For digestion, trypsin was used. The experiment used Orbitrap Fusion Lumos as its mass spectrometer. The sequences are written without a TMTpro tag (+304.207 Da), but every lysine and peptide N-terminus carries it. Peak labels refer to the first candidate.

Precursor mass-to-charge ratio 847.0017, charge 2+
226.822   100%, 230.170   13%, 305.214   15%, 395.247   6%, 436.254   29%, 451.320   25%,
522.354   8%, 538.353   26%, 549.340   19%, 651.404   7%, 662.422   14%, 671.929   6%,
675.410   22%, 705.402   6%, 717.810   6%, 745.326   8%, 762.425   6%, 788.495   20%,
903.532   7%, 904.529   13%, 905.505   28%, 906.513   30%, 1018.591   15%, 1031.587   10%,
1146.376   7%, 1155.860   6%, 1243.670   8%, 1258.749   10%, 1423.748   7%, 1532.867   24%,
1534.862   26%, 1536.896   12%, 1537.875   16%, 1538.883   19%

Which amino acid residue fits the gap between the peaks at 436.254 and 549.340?
Between the peaks lies a gap of 113.086, matching leucine or isoleucine (L/I), for which the residue mass is 113.084.

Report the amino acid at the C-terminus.
It is lysine (K).

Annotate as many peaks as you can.
451.320 [y1+]; 538.353 [y2+]; 675.410 [y3+]; 788.495 [y4+]; 1031.587 [y6+]; 436.254 [b1+]; 549.340 [b2+]; 662.422 [b3+]; 905.505 [b5+]; 1018.591 [b6+]; 305.214 [tag ion]; 906.513 [b5+ iso1]

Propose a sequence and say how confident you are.
MLIQDIHSK (0.99)

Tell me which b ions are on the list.
b1, b2, b3, b5 and b6.